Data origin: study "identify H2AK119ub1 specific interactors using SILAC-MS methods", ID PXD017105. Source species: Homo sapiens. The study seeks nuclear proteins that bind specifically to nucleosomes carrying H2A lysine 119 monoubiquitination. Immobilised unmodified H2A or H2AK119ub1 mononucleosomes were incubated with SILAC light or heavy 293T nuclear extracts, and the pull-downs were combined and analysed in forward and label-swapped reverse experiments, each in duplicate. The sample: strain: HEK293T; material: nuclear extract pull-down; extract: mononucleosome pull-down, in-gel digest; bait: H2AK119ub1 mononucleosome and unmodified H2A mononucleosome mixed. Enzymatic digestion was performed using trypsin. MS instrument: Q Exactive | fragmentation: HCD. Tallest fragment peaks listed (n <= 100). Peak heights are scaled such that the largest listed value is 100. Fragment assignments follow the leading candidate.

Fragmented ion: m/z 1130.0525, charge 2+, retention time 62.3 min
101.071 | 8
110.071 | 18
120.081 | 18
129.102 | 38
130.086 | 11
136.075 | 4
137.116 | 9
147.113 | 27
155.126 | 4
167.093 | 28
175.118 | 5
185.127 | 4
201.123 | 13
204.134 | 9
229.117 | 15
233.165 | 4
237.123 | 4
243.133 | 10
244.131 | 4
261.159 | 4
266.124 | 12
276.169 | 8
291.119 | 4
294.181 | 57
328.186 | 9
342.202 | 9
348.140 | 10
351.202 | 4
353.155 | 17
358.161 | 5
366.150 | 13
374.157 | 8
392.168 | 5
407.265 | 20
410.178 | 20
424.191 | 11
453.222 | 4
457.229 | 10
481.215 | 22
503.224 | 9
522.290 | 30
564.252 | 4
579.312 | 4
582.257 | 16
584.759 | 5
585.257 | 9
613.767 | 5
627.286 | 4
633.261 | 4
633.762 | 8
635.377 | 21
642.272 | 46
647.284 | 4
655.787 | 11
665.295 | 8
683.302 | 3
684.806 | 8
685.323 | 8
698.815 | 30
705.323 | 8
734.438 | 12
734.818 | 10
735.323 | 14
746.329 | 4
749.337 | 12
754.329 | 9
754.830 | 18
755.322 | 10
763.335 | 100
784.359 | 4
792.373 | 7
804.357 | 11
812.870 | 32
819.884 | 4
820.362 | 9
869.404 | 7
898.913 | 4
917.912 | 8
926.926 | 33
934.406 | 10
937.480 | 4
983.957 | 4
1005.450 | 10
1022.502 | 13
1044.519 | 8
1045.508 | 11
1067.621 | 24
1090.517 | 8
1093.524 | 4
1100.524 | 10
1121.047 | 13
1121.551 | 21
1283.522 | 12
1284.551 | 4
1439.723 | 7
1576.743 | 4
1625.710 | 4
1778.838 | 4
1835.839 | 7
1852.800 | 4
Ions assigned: 147.113 (y1 +K), 294.181 (y2 +F), 407.265 (y3 +I), 522.290 (y4 +D), 635.377 (y5 +I), 734.438 (y6 +V), 1439.723 (y12), 1022.502 (y17²⁺), 410.178 (b3 +NTH(+57.02)), 481.215 (b4 +A), 582.257 (b5 +T), 683.302 (b6 +T), 820.362 (b7 +H), 934.406 (b8 +N), 1005.450 (b9 +A), 503.224 (b9²⁺), 584.759 (b10²⁺ +Y), 1283.522 (b11 +D), 642.272 (b11²⁺), 698.815 (b12²⁺ +L), 763.335 (b13²⁺ +E), 812.870 (b14²⁺ +V), 869.404 (b15²⁺ +I), 926.926 (b16²⁺ +D), 129.102 (y1-H2O), 130.086 (y1-NH3), 276.169 (y2-H2O), 392.168 (b3-H2O), 564.252 (b5-H2O), 665.295 (b6-H2O), 633.261 (b11-H2O²⁺), 633.762 (b11-NH3²⁺), 754.329 (b13-H2O²⁺), 754.830 (b13-NH3²⁺), 804.357 (b14-NH3²⁺), 1835.839 (b16-NH3), 917.912 (b16-H2O²⁺), 453.222 (a4), 792.373 (a7), 1121.047 (precursor-H2O²⁺), 1121.551 (precursor-NH3²⁺), 201.123 (DL-CO internal), 229.117 (DL internal), 233.165 (IF-CO internal), 243.133 (LE internal), 261.159 (IF internal), 266.124 (H(+57.02)A internal), 328.186 (VID internal), 342.202 (LEV internal), 353.155 (THN internal), 358.161 (DLE internal), 424.191 (THNA internal), 457.229 (DLEV internal), 110.071 (immonium H), 120.081 (immonium F), 136.075 (immonium Y)
Call: NTH(+57.02)ATTHNAYDLEVIDIFK, 70%